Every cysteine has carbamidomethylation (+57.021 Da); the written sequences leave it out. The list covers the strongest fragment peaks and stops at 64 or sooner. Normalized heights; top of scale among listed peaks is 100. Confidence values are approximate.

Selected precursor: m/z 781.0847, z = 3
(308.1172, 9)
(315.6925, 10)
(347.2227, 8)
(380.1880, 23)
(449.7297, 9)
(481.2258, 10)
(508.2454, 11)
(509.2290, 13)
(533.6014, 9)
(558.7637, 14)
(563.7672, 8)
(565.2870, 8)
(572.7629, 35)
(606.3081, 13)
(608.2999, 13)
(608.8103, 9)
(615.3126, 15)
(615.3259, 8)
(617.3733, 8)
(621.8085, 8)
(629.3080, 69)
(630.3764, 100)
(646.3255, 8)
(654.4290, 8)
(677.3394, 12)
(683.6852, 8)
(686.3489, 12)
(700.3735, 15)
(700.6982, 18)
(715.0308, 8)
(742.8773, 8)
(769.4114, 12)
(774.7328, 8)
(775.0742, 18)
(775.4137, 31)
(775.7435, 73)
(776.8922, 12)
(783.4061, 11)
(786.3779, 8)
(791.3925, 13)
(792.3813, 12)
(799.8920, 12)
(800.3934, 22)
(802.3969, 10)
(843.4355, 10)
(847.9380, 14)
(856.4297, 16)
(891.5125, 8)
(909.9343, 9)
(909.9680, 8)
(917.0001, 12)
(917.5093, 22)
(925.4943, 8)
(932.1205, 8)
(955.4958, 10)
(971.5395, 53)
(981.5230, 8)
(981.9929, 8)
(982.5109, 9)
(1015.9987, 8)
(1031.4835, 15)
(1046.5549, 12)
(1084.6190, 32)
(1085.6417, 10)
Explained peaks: 347.2227: y3; 630.3764: y6; 315.6925: y6^2; 971.5395: y9; 1084.6190: y10; 917.0001: y17^2; 981.5230: y18^2; 700.3735: y19^3; 380.1880: b3; 509.2290: b4; 608.2999: b5; 572.7629: b10^2; 629.3080: b11^2; 742.8773: b13^2; 799.8920: b14^2; 856.4297: b15^2; 563.7672: b10-H2O^2; 677.3394: b12-NH3^2; 791.3925: b14-NH3^2; 775.0742: precursor-H2O^3; 775.4137: precursor-NH3^3; 775.7435: precursor-NH3^3 13C; 800.3934: b14^2 13C; 917.5093: y17^2 13C
Candidate sequences:
* ELHEVGLHDNLLNNIPVSISK (99%)
Modifications: none | Elemental formula: C103H169N29O33 | Precursor error: -4.9 ppm | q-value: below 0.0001 | Order not shown by the fragments: E1-L2, G6-N10, P16-S18, I19-K21

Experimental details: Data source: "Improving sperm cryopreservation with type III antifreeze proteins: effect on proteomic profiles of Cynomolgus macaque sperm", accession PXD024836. The enzyme used for digestion was trypsin. The measurements were made on timsTOF Pro.